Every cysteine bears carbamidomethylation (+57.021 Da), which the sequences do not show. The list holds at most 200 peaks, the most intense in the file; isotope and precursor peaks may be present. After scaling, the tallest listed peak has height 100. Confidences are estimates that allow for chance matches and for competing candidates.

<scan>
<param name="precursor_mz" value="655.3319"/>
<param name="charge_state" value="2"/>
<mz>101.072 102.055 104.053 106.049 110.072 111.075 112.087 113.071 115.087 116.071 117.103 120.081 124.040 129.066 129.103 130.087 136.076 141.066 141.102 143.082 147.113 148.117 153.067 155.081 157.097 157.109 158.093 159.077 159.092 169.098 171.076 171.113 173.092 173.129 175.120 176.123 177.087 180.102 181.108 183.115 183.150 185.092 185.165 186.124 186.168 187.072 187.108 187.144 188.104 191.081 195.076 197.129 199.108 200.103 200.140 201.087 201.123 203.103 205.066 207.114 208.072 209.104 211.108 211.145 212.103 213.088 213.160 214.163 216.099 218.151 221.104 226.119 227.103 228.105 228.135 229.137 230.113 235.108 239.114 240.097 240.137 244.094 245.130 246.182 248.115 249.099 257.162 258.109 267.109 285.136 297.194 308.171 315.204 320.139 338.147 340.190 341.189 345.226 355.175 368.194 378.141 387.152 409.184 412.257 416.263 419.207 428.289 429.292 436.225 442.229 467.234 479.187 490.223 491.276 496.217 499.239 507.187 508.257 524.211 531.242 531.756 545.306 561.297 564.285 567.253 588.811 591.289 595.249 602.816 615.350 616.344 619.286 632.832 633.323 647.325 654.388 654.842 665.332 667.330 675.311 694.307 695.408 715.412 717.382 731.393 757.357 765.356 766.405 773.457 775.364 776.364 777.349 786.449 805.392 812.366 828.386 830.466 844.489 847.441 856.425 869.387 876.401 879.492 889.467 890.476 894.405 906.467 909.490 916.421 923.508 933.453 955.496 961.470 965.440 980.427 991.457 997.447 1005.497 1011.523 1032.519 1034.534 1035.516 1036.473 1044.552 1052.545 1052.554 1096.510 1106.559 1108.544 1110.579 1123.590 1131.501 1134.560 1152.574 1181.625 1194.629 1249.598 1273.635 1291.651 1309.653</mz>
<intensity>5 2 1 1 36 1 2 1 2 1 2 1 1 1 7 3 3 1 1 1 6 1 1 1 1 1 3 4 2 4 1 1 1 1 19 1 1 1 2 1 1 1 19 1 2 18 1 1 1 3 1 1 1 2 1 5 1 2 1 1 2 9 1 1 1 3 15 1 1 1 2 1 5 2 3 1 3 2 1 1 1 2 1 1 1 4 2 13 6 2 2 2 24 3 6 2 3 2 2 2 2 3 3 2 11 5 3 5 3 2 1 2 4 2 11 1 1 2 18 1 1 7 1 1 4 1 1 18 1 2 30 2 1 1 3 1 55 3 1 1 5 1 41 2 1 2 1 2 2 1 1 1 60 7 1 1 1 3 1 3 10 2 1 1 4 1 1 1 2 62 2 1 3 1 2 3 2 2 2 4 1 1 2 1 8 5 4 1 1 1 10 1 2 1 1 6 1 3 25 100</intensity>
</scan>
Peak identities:
- 175.12: y1 +R
- 345.23: y3 +AV
- 416.26: y4 +A
- 545.31: y5 +E
- 616.34: y6 +A
- 715.41: y7 +V
- 786.45: y8 +A
- 923.51: y9 +H
- 1052.55: y10 +E
- 1123.59: y11 +A
- 1194.63: y12 +A
- 187.07: b2 +DA
- 258.11: b3 +A
- 387.15: b4 +E
- 524.21: b5 +H
- 595.25: b6 +A
- 765.36: b8 +VA
- 894.41: b9 +E
- 965.44: b10 +A
- 1036.47: b11 +A
- 157.11: y1-H2O
- 158.09: y1-NH3
- 257.16: y2-NH3
- 1034.53: y10-H2O
- 1035.52: y10-NH3
- 1106.56: y11-NH3
- 588.81: y12-H2O²⁺
- 240.10: b3-H2O
- 159.08: a2
- 230.11: a3
- 496.22: a5
- 567.25: a6
- 1309.65: prec
- 115.09: internal AA-CO
- 143.08: internal AA
- 171.11: internal AV
- 173.09: internal AE-CO
- 181.11: internal HA-CO
- 201.09: internal AE
- 209.10: internal HA
- 239.11: internal EH-CO
- 249.10: internal EH-H2O
- 267.11: internal EH
- 308.17: internal HAV
- 320.14: internal AEH-H2O
- 338.15: internal AEH
- 409.18: internal AAEH
- 102.06: imm(E)
- 110.07: imm(H)
- 112.09: imm(R-NH3)
- 111.08: imm(H) iso1
- 176.12: y1 iso1
Ranked matches:
* DAAEHAVAEAAVR - 90%
Mods: none
Error: +5.4 ppm
Measured neutral mass: 1308.649 Da

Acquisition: Organism: Streptomyces rimosus subsp. rimosus. The protein sample was treated with trypsin for digestion. Note that the instrument was Q Exactive HF. Fragments with a clear isotope pattern were recalculated as singly charged ions.